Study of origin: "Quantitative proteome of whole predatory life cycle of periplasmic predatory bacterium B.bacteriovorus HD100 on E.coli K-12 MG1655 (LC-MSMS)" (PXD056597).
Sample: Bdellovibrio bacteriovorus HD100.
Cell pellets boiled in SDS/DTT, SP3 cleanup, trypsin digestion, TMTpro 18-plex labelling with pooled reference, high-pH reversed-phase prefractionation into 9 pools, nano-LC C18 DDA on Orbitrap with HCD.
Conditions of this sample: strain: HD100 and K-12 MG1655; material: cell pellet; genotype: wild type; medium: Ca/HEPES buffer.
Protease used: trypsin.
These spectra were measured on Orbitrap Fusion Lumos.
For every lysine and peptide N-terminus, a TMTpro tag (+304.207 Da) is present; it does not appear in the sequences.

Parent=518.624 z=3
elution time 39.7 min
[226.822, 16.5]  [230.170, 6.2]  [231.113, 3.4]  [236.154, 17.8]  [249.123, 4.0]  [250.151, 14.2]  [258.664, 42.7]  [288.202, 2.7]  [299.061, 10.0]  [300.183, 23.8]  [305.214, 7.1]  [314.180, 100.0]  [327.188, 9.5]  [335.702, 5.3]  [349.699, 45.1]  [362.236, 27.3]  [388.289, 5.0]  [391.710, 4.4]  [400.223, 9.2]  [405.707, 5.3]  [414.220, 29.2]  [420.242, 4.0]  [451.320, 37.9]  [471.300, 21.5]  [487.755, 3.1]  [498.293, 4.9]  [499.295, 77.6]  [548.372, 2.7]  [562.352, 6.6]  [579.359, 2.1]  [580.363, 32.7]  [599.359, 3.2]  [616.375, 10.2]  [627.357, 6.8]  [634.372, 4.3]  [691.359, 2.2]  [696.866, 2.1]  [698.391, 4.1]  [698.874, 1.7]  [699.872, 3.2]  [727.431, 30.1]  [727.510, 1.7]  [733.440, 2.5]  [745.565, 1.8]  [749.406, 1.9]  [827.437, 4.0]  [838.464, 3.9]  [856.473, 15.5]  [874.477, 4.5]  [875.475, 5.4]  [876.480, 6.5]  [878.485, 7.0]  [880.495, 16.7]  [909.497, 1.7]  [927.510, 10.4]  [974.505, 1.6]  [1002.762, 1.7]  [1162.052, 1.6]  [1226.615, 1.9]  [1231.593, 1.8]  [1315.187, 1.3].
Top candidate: GHQAEFEK (99%)
Modifications: only the fixed ones
Molecular formula: C57[13C]14H110N14[15N]4O20
Monoisotopic mass: 1552.8495 Da
Explained intensity: 66%
Bonds covered: 7 of 7
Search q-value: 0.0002
Organism: Bdellovibrio bacteriovorus
Stretches of unproven order: none
Identified fragments:
[226.822, 16.5][?]  [230.170, 6.2][?]  [231.113, 3.4][?]  [236.154, 17.8][?]  [249.123, 4.0][?]  [250.151, 14.2][b2++]  [258.664, 42.7][?]  [288.202, 2.7][?]  [299.061, 10.0][?]  [300.183, 23.8][?]  [305.214, 7.1][intact tag]  [314.180, 100.0][b3++]  [327.188, 9.5][?]  [335.702, 5.3][?]  [349.699, 45.1][b4++]  [362.236, 27.3][b1]  [388.289, 5.0][?]  [391.710, 4.4][?]  [400.223, 9.2][?]  [405.707, 5.3][b5-NH3++]  [414.220, 29.2][b5++]  [420.242, 4.0][?]  [451.320, 37.9][y1]  [471.300, 21.5][a2]  [487.755, 3.1][b6++]  [498.293, 4.9][?]  [499.295, 77.6][b2]  [548.372, 2.7][?]  [562.352, 6.6][y2-H2O]  [579.359, 2.1][?]  [580.363, 32.7][y2]  [599.359, 3.2][a3]  [616.375, 10.2][?]  [627.357, 6.8][b3]  [634.372, 4.3][?]  [691.359, 2.2][?]  [696.866, 2.1][?]  [698.391, 4.1][b4]  [698.874, 1.7][?]  [699.872, 3.2][?]  [727.431, 30.1][y3]  [727.510, 1.7][?]  [733.440, 2.5][?]  [745.565, 1.8][?]  [749.406, 1.9][?]  [827.437, 4.0][b5]  [838.464, 3.9][y4-H2O]  [856.473, 15.5][y4]  [874.477, 4.5][?]  [875.475, 5.4][?]  [876.480, 6.5][?]  [878.485, 7.0][?]  [880.495, 16.7][?]  [909.497, 1.7][y5-H2O]  [927.510, 10.4][y5]  [974.505, 1.6][b6]  [1002.762, 1.7][?]  [1162.052, 1.6][?]  [1226.615, 1.9][?]  [1231.593, 1.8][?]  [1315.187, 1.3][?].